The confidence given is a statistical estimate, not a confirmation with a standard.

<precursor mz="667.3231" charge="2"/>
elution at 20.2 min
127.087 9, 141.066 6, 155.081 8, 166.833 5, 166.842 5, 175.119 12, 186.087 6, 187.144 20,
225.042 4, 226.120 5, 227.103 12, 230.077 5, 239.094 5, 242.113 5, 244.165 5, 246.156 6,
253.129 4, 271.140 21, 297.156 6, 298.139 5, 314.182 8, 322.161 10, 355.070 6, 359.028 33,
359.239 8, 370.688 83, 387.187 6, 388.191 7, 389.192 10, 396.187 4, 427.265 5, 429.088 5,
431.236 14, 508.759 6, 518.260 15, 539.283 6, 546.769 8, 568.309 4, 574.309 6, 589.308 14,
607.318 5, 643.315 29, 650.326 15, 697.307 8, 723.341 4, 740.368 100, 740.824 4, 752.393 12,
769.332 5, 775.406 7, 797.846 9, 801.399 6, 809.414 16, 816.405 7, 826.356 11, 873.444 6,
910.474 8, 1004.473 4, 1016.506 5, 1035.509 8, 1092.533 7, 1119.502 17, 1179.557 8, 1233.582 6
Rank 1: TIDNDSVAGQGTR (0.90)
Mods: none; Chemical formula: C52H88N18O23; Calculated mass: 1332.6270 Da; Intensity explained: 10%; Backbone bonds with an ion: 5 of 12; From protein: FOG: RRM domain (A0A0F7SUX4); Location: 470-482; Organism: Phaffia rhodozyma; Neutral mass: 1332.632 Da; Stretches of unproven order: T1-I2, N4-D5, S6-V7, A8-T12
Peak identities:
- a2, 187.14
- y11, 1119.50
- y6, 589.31
- y1, 175.12
- y8, 775.41
- y10, 1004.47

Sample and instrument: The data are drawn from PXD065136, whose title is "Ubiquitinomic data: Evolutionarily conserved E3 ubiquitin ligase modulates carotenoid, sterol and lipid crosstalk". The sample was obtained from Phaffia rhodozyma. Sample conditions: strain: CBS 6938; material: cells; time: 12 h culture; extract: K-ε-GG ubiquitin remnant peptide enrichment. The peptides come from proteins digested with trypsin. How were the spectra acquired? On Q Exactive HF-X, using HCD.